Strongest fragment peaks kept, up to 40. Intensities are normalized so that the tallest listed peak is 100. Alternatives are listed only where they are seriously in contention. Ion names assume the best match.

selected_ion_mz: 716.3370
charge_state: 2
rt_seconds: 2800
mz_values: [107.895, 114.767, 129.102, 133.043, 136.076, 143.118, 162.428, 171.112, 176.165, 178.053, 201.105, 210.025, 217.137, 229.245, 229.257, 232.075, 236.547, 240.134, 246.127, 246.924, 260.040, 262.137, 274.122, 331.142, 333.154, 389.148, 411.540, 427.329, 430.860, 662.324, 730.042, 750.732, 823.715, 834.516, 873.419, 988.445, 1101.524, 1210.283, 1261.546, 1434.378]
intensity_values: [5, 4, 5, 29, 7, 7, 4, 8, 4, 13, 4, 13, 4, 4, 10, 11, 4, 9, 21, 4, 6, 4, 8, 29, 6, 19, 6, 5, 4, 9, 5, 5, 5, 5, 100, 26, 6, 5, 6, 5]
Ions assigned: 662.324 y5, 873.419 y7, 988.445 y8, 1101.524 y9, 171.112 b2, 331.142 b3, 143.118 a2, 232.075 internal AC[Carbamidomethyl], 246.127 internal C[Carbamidomethyl]I-CO, 274.122 internal C[Carbamidomethyl]I, 389.148 internal C[Carbamidomethyl]ID, 133.043 imm. C(cam)
Candidate sequences:
- VAC[Carbamidomethyl]IDPNPNFER: 0.90
Modified residues: carbamidomethylation on C3
Molecular formula: C61H94N18O20S
Error: -1.3 ppm
Intensity explained: 63%
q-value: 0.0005
Protein's organism: Sus scrofa

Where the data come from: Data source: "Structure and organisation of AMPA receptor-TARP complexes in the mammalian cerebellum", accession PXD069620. The sample analysed here came from Sus scrofa domesticus. Conditions of this sample: material: cerebellar synaptosome AMPA receptor complexes; treatment: GluA4 nanobody (Nb74) pull-down. The peptides come from proteins digested with trypsin. Spectra from Q Exactive Plus, fragmentation method HCD.